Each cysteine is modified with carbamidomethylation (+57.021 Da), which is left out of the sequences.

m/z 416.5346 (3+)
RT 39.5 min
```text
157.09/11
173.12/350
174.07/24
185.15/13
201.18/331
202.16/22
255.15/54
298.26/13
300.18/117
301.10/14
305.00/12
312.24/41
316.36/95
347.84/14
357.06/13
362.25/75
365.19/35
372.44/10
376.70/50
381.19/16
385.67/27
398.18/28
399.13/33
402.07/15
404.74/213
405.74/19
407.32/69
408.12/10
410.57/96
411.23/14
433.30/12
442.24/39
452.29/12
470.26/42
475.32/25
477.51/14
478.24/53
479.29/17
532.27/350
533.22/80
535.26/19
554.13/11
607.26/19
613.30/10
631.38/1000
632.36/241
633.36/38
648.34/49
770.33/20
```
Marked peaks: prec-H2O+++ (410.57), y4+ (478.24), b7-H2O++ (376.70), b6-H2O++ (312.24), b8++ (442.24), y3+ (365.19), b7++ (385.67), b7+ (770.33), y4+ M+1 (479.29)
Interpretation: HDVDSSELAFK
P(correct): 0.70
Next best: none

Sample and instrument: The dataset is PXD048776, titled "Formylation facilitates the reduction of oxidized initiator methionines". The sample originates from Escherichia coli. Sample conditions: method: C18 nanoLC, Orbitrap Fusion Lumos, positive mode, DDA CID. The proteins underwent trypsin digestion. Fragment ions were generated by CID. Low-resolution MS/MS; allow 0.5 m/z on fragment masses.